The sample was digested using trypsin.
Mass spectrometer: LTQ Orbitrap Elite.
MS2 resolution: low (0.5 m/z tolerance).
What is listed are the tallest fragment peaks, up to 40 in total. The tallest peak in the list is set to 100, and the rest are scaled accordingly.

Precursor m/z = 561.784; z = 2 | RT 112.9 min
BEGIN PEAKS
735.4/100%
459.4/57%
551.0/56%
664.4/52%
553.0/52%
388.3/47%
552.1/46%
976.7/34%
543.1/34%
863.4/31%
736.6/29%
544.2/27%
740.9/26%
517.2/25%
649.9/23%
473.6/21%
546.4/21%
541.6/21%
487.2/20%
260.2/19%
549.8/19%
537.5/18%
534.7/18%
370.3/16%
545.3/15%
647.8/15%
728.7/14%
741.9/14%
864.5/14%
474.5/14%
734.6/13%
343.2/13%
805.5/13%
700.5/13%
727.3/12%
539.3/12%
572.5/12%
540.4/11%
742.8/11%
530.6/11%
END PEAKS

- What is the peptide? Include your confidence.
  YC(cam)VQLAQIQ
Estimated confidence: near certain, 99%

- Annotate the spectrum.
  * 260.2 = y2
* 388.3 = y3
* 459.4 = y4
* 572.5 = y5
* 700.5 = y6
* 664.4 = b5
* 735.4 = b6
* 863.4 = b7
* 976.7 = b8
* 370.3 = y3-H2O
* 553.0 = prec-H2O²⁺
* 736.6 = b6+i
* 864.5 = b7+i

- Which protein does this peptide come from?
  Keratin, type I cytoskeletal 10 (KRT10, I3LDS3), residues 412 to 420; the same sequence is also encoded elsewhere (other genes: 12).